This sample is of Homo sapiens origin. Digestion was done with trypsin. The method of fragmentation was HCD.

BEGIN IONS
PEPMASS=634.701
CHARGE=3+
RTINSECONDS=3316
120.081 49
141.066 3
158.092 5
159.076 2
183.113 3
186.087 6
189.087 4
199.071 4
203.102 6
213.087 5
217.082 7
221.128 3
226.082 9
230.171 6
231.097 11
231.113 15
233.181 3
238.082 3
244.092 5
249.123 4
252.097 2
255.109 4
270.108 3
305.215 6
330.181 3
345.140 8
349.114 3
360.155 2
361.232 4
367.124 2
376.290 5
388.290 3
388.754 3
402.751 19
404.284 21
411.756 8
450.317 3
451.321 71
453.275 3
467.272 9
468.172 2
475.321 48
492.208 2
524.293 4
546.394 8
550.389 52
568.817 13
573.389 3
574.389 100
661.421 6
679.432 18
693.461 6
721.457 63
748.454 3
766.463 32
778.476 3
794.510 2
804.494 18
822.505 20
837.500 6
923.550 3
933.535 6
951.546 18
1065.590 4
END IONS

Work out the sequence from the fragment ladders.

The precursor ion at m/z 634.701 carries charge 3+, so its neutral mass is 1901.081 Da.

For the y series, read from the C-terminus and start from water plus a proton (19.018):
y1 451.321: +432.303 = K(+304.21)
y2 550.389: +99.068 = V
y3 679.432: +129.043 = E
y4 766.463: +87.031 = S
y5 837.500: +71.037 = A
The gap from the last y ion to the whole peptide (MH+) is 1064.59, which corresponds to an unresolved gap

Starting from a proton (1.007), the b series reads from the N-terminus:
b1 404.284: +403.277 = V with the terminal +304.21
b2 475.321: +71.037 = A
b3 574.389: +99.068 = V
b4 721.457: +147.068 = F
b5 822.505: +101.048 = T
b6 951.546: +129.041 = E
b7 1065.590: +114.044 = N

The matched sequence, [TMTpro]-VAVFTENASEVK[TMTpro], has a theoretical mass of 1901.076 Da.

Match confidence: confident
Identified fragments: 574.389 [b(3)], 451.321 [y(1)], 721.457 [b(4)], 550.389 [y(2)], 120.081 [imm. F], 475.321 [b(2)], 766.463 [y(4)], 404.284 [b(1)], 822.505 [b(5)], 951.546 [b(6)], 804.494 [b(5)-18], 679.432 [y(3)], 231.113 [internal FT-18], 231.097 [internal TE], 467.272 [y(6)-18(2+)], 226.082 [internal EN-18], 345.140 [internal TEN], 546.394 [a(3)], 217.082 [internal SE], 186.087 [internal NA], 661.421 [y(3)-18], 693.461 [a(4)], 933.535 [b(6)-18], 837.500 [y(5)], 203.102 [internal TE-28], 305.215 [cleaved tag], 213.087 [internal TE-18], 244.092 [internal EN], 158.092 [internal NA-28], 376.290 [a(1)], 249.123 [internal FT], 199.071 [internal SE-18], 189.087 [internal SE-28], 1065.590 [b(7)], 141.066 [internal AS-18], 221.128 [internal FT-28], 748.454 [y(4)-18], 923.550 [a(6)], 492.208 [internal FTEN], 794.510 [a(5)], 159.076 [internal AS]